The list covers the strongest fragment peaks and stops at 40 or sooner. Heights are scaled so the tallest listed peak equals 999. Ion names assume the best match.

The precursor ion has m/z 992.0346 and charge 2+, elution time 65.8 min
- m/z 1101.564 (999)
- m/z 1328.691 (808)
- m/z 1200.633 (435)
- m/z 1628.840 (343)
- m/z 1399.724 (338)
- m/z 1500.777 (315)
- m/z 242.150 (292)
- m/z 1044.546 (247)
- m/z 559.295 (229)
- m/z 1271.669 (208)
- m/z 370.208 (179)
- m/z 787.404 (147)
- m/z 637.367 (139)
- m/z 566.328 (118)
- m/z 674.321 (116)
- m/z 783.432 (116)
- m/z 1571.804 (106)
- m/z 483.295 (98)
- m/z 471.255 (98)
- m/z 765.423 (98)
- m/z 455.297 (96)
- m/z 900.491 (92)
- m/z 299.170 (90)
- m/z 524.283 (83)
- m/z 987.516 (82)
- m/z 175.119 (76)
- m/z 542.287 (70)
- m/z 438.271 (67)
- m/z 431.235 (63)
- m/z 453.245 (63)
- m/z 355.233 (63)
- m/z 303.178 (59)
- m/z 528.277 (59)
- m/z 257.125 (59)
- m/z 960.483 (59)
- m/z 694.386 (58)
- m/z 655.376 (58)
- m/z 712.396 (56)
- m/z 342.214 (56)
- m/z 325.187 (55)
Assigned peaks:
m/z 1101.564: y10
m/z 1328.691: y13
m/z 1200.633: y11
m/z 1628.840: y17
m/z 1399.724: y14
m/z 1500.777: y15
m/z 242.150: b3
m/z 1044.546: y9
m/z 559.295: y4
m/z 1271.669: y12
m/z 787.404: y6
m/z 637.367: b8-18
m/z 566.328: b7-18
m/z 674.321: y5
m/z 783.432: b10
m/z 1571.804: y16
m/z 483.295: b6
m/z 765.423: b10-18
m/z 455.297: a6
m/z 900.491: y7
m/z 299.170: int AGAV
m/z 987.516: y8
m/z 175.119: y1
m/z 431.235: y3
m/z 355.233: b4
m/z 303.178: y2
m/z 257.125: int QQ
m/z 694.386: b9-18
m/z 655.376: b8
m/z 712.396: b9
Sequence: GAIIGATAGAVGGSILDQQQR
Estimated confidence: confident
Monoisotopic mass: 1982.0545 Da; Error: +0.1 ppm; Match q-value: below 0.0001; Protein match: OmpA/MotB domain protein (Pden_2875, A1B615); Location: 61-81; Taxon: Paracoccus denitrificans; Observed mass: 1982.055 Da

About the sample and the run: Organism: Paracoccus denitrificans SD1. Sample details: material: cells. Cleaved with trypsin. Acquisition details: instrument Orbitrap Exploris 480, fragmentation HCD.